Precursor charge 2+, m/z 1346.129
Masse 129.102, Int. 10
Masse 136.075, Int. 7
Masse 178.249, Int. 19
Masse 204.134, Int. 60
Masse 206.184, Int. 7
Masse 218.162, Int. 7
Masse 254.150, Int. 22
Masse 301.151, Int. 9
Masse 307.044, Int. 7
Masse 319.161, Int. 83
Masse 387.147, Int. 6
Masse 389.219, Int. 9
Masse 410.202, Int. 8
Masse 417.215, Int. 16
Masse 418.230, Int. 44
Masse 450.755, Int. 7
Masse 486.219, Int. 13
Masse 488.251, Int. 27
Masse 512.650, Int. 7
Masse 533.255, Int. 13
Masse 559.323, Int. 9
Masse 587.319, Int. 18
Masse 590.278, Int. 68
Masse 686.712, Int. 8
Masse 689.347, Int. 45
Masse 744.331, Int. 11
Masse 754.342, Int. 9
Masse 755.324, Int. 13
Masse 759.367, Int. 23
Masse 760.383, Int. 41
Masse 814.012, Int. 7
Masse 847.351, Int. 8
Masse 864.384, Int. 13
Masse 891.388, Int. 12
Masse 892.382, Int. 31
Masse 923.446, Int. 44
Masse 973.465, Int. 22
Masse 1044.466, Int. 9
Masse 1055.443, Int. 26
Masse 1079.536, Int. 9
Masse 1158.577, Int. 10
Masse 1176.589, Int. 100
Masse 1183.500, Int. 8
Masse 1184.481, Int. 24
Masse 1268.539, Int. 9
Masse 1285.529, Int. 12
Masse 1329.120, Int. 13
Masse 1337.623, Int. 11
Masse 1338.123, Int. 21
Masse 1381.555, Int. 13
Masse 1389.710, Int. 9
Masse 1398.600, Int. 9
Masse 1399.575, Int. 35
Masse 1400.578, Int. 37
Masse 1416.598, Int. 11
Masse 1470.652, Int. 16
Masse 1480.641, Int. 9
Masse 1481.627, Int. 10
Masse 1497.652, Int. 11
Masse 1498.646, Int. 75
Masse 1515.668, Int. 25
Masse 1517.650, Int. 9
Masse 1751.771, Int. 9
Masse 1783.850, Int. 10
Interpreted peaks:
204.134 y2 +GK
319.161 y3 +N(+0.98)
418.230 y4 +V
533.255 y5 +D
590.278 y6 +G
689.347 y7 +V
760.383 y8 +A
923.446 y9 +Y
1079.536 y11 +GV
1176.589 y12 +P
1389.710 y14 +NV
1416.598 b12
1515.668 b13 +V
129.102 y1-H2O
301.151 y3-H2O
1158.577 y12-H2O
410.202 b4-H2O
754.342 b7-H2O
755.324 b7-NH3
891.388 b8-H2O
892.382 b8-NH3
1055.443 b9-NH3
1183.500 b10-H2O
1184.481 b10-NH3
1285.529 b11-NH3
1398.600 b12-H2O
1399.575 b12-NH3
1497.652 b13-H2O
1498.646 b13-NH3
1337.623 prec-NH3²⁺
254.150 internal VPG
417.215 internal PGVY
488.251 internal PGVYA
587.319 internal PGVYAV
136.075 Imm-Y
1338.123 prec-NH3²⁺ isotope
1400.578 b12-NH3 isotope
Putative peptide: QGIETNEHYETNVPGVYAVGDVN(+0.98)GK
Chance of being right: 0.99
Lower-ranked matches: none found
Modifications: deamidation on N23
Molecular formula: C116H175N31O43
Theoretical neutral mass: 2690.2460 Da
Bond coverage: 12 of 24
Observed mass: 2690.243 Da

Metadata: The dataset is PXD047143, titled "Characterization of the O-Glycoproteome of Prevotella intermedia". The material is from Prevotella intermedia ATCC 25611 = DSM 20706. Sample conditions: strain: ATCC 25611. Protein digestion was performed with trypsin. The instrument was Orbitrap Fusion Lumos.